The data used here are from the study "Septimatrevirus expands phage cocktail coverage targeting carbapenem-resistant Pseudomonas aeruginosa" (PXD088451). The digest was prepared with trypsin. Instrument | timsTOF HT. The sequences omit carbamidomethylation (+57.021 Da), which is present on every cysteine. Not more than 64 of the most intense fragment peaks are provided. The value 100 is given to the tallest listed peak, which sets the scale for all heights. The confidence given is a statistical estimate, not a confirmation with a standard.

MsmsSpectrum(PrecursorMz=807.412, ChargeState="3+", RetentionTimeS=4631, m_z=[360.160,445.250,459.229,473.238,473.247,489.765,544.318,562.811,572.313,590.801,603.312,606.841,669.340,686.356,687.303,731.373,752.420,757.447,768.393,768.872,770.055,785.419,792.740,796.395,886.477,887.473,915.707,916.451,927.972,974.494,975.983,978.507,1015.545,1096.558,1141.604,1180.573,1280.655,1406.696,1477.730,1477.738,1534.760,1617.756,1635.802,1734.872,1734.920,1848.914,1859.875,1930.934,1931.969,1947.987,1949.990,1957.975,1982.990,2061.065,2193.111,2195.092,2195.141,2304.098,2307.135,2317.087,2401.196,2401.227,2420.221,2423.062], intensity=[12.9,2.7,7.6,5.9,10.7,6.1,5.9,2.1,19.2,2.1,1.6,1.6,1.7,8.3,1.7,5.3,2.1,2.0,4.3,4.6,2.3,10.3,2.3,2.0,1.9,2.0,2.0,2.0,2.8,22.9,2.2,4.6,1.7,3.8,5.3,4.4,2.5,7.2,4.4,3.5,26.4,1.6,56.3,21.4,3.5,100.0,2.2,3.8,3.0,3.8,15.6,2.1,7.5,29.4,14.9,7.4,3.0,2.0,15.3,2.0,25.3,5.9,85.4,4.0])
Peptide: IDMLVNVTGANSPEEAREIFSK
Estimated confidence: 0.99
Runners-up: none in contention
Mods: none
Molecular formula: C104H170N28O36S
Calculated monoisotopic mass: 2419.2053 Da
Backbone bonds with an ion: 11 of 21
Precursor neutral mass: 2419.214 Da
Order not shown by the fragments: N11-S12, P13-K22
Peak labels:
- y17, 1848.914
- prec, 2420.221
- y15, 1635.802
- y19, 2061.065
- y14, 1534.760
- y18²⁺, 974.494
- y16, 1734.872
- b5, 572.313
- y21, 2307.135
- b3, 360.160
- b4, 473.247
- b7, 785.419
- b6, 686.356
- int. DMLV, 459.229
- y12, 1406.696
- a5, 544.318
- y20³⁺, 731.373
- y13, 1477.730
- b7-NH3, 768.393
- y20²⁺, 1096.558
- y18, 1947.987
- a4, 445.250
- b8 M+1, 887.473
- y17-NH3²⁺, 916.451
- b8, 886.477
- y10²⁺, 603.312